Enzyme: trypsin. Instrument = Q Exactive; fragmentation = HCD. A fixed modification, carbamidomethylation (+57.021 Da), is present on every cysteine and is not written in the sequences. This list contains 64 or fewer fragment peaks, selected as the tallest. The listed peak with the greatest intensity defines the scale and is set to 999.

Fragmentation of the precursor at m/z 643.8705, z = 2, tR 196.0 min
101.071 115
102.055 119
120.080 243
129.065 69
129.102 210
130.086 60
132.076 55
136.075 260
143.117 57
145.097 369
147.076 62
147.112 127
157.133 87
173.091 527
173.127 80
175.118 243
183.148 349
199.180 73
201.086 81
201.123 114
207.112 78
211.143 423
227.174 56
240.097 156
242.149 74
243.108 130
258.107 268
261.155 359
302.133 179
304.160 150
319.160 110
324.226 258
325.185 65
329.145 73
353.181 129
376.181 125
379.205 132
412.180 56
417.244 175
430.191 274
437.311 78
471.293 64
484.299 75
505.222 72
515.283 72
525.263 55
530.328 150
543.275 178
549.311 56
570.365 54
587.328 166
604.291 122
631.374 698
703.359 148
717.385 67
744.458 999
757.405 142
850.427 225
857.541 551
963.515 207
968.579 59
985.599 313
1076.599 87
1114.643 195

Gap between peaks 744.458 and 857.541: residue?
Observed difference: 113.083. Matching residue: leucine or isoleucine (L/I). Residue mass: 113.084.

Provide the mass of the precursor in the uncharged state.
1285.726 Da. Working: subtract the proton mass 1.00728 from the m/z, then multiply by 2.

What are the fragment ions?
744.458 y6, 631.374 y5, 857.541 y7, 173.091 b2, 145.097 a2, 985.599 y8, 430.191 b4, 258.107 int EQ, 175.118 y1, 1114.643 y9, 302.133 b3, 543.275 b5, 417.244 y3, 240.097 int EQ-H2O, 530.328 y4, 304.160 y2, 757.405 b7, 102.055 Imm-E, 101.071 Imm-Q, 201.086 int AE, 484.299 y8-H2O^2+, 242.149 int QI, 199.180 int II-CO, 329.145 int AEQ, 515.283 a5, 968.579 y8-NH3, 549.311 y9-NH3^2+, 412.180 b4-H2O, 227.174 int II, 525.263 b5-H2O

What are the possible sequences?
{"TAEQIITILER": "very strong, 99%"}

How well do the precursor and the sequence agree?
From the calculated m/z, 643.8694, an error of +1.8 ppm follows.

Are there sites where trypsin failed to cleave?
No, none.

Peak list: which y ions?
y1, y2, y3, y4, y5, y6, y7, y8 and y9.